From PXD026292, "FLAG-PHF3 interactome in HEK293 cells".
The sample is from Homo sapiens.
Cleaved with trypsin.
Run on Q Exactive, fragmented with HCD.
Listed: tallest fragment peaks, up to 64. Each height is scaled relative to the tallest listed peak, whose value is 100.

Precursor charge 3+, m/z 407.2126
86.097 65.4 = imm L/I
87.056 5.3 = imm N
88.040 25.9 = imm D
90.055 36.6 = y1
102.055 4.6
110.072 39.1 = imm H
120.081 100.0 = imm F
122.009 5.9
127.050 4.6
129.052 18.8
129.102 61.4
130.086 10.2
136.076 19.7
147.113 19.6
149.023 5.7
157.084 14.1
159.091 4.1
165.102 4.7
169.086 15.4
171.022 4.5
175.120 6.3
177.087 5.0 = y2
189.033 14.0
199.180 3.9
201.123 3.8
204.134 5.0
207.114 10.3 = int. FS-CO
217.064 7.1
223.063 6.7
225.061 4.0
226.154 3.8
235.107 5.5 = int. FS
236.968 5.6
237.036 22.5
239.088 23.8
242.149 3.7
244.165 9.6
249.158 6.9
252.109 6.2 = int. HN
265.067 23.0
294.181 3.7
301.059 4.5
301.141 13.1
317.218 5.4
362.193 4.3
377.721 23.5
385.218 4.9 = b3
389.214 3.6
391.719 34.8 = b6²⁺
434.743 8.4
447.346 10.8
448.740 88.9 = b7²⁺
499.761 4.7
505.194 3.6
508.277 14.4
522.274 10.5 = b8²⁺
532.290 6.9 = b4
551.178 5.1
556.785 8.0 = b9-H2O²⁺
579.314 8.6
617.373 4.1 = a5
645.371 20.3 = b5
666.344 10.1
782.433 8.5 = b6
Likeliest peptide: LRDFLHNFSA
How sure: very high
Lower-ranked matches: none close
Mods: none | Monoisotopic mass: 1218.6146 Da | Bonds covered: 7 of 9 | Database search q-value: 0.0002 | From protein: Lysophospholipase D GDPD1 (GDPD1, Q8N9F7) | Precursor neutral mass: 1218.616 Da